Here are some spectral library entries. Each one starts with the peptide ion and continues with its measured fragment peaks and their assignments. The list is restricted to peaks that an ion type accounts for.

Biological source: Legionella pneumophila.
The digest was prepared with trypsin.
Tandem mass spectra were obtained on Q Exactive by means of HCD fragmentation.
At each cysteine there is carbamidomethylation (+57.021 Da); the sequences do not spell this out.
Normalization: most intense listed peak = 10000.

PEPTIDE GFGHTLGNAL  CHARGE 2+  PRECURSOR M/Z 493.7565
-----
110.072 4258 = imm. H
120.081 9810 = imm. F
132.102 10000 = y1
177.102 3953 = a2
185.129 1722 = y2-H2O
203.139 3728 = y2
272.160 2588 = int TLG
399.177 980 = b4
500.226 1250 = b5
613.310 1667 = b6
670.331 1376 = b7
766.362 1249 = b8-H2O
767.345 1045 = b8-NH3
784.374 4543 = b8
838.383 1327 = b9-NH3
855.411 2866 = b9
-----
Est. probability: 99%

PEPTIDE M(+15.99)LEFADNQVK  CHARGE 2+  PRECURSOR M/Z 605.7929
-----
101.071 959 = imm. Q
102.055 670 = imm. E
104.053 306 = imm. M
120.081 1985 = imm. F
129.102 966 = y1-H2O
130.086 652 = y1-NH3
147.113 1422 = y1
197.129 1653 = b2-CH4SO
233.132 10000 = a2
243.109 1161 = int NQ
246.181 910 = y2
261.127 4883 = b2
326.171 1608 = b3-CH4SO
357.213 366 = y3-NH3
358.135 459 = int DNQ
372.158 334 = b3-H2O
374.240 425 = y3
390.169 4014 = b3
429.173 400 = int ADNQ
471.256 303 = y4-NH3
488.283 2103 = y4
573.793 761 = precursor-CH4SO(2+)
603.310 1805 = y5
674.347 3123 = y6
804.390 357 = y7-NH3
821.416 5713 = y7
932.448 1453 = y8-H2O
950.459 4622 = y8
1063.543 801 = y9
-----
Est. probability: 99%

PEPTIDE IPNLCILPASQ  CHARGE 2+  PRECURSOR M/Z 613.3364
-----
101.071 561 = imm. Q
130.050 2203 = y1-NH3
141.102 424 = int PA-CO
147.076 3720 = y1
169.097 934 = int PA
183.149 3971 = a2
211.144 10000 = b2
212.103 580 = int PN
216.098 951 = y2-H2O
217.082 1214 = y2-NH3
227.175 406 = int IL
234.108 4243 = y2
238.119 470 = int PAS-H2O
256.129 1149 = int PAS
274.122 333 = int LC
282.181 527 = int LPA
324.228 686 = int ILP
325.187 1494 = b3
369.213 1106 = int LPAS
384.188 1301 = y4-H2O
387.206 466 = int LCI
402.198 2538 = y4
438.272 498 = b4
485.218 967 = int PNLC
581.276 343 = b5-NH3
598.302 1896 = b5
683.391 995 = a6
694.359 608 = b6-NH3
711.386 2941 = b6
796.475 484 = a7
824.470 1355 = b7
-----
Est. probability: 99%

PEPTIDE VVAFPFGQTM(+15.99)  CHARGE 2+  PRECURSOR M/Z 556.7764
-----
101.071 1154 = imm. Q
102.055 607 = y1-CH4SO
120.081 6270 = imm. F
143.118 1306 = int VA-CO
166.053 4839 = y1
171.113 1392 = int VA
171.149 9463 = a2
186.087 882 = int GQ
191.118 1646 = int AF-CO
199.144 10000 = b2
203.103 892 = y2-CH4SO
217.134 1711 = int FP-CO
219.113 685 = int AF
245.129 2495 = int FP
267.101 5498 = y2
270.181 8159 = b3
302.150 684 = int PFG
318.181 646 = int VAF
430.209 2903 = int PFGQ
434.171 1404 = y4-H2O
452.181 833 = y4
531.257 785 = int PFGQT
632.304 1428 = y6-CH4SO
678.293 1438 = y6-H2O
696.303 5806 = y6
-----
Est. probability: 99%

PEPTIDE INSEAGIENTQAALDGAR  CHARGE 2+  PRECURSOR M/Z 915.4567
-----
175.119 1569 = y1
202.082 1789 = int NS
211.108 787 = b2-NH3
217.082 1183 = int SE
228.134 3798 = b2
288.119 1383 = int SEA
297.156 1206 = b3-H2O
298.139 728 = b3-NH3
303.178 6286 = y3
313.114 683 = int NSE-H2O
315.166 2026 = b3
331.125 1026 = int NSE
345.141 751 = int ENT
402.162 2047 = int NSEA
418.205 2738 = y4
426.198 1373 = b4-H2O
444.210 792 = b4
458.225 861 = int IENT
497.236 783 = b5-H2O
531.289 2499 = y5
554.257 1128 = b6-H2O
555.240 1137 = b6-NH3
572.268 1470 = b6
602.326 2745 = y6
673.364 2782 = y7
801.422 2277 = y8
902.470 2555 = y9
999.485 729 = y10-NH3
1016.513 4774 = y10
1127.543 1010 = y11-H2O
1128.534 1246 = y11-NH3
1145.555 10000 = y11
1258.639 1754 = y12
1315.661 6141 = y13
1386.699 3056 = y14
1602.776 811 = y16
-----
Est. probability: 99%